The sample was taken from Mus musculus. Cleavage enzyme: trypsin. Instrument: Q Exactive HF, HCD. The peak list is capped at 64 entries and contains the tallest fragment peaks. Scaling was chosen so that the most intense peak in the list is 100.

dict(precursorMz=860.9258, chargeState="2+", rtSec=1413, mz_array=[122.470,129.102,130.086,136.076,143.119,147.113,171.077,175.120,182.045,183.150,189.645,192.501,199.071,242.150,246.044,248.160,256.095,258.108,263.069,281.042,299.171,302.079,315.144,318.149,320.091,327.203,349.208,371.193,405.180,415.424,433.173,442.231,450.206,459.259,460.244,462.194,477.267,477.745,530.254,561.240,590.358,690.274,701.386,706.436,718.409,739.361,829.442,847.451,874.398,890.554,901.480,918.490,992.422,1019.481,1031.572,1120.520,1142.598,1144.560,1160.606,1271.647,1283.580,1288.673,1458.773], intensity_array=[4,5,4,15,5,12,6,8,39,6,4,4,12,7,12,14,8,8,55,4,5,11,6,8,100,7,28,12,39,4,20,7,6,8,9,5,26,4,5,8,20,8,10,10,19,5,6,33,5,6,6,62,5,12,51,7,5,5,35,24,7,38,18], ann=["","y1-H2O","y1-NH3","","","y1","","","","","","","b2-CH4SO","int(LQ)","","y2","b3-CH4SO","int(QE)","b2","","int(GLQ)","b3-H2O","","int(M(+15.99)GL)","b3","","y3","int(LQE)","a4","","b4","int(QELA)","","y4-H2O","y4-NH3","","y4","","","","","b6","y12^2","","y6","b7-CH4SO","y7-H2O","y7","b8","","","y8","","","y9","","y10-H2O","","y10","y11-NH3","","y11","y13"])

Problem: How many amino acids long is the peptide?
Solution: 15 amino acid residues.

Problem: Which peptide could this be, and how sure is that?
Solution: DM(+15.99)GLQELAEQLQTTK
Assignment confidence: 99%